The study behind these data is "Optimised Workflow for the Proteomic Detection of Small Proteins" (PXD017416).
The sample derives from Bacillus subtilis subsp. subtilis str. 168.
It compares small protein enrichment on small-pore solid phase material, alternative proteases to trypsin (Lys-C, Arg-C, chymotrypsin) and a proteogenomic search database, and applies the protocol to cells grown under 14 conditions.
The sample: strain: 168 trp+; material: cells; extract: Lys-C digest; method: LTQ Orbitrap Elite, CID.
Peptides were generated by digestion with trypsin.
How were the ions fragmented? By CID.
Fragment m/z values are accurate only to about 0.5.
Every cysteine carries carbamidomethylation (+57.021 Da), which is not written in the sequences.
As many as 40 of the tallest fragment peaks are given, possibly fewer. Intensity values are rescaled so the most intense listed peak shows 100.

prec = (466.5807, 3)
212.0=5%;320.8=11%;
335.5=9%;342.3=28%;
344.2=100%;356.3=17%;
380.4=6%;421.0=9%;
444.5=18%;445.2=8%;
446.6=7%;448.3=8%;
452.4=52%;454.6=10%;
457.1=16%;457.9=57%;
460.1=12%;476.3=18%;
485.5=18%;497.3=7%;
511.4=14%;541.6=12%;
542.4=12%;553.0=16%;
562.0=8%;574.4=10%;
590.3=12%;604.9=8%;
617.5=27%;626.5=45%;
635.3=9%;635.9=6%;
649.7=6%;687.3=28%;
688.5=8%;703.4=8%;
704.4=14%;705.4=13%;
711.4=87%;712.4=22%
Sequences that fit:
- [Carbamyl]-GGIRFHPNVTEK (prob. 80%)
- none of these (prob. 20%)
Neutral mass: 1396.720 Da
Peak assignments: 344.2 y6++, 356.3 b6++, 476.3 y4+, 511.4 b9++, 553.0 b10-H2O++, 562.0 b10++, 574.4 b5+, 590.3 y5+, 617.5 b11-H2O++, 626.5 b11++, 649.7 y11++, 687.3 y6+, 688.5 y6+ iso1, 711.4 b6+, 712.4 b6+ iso1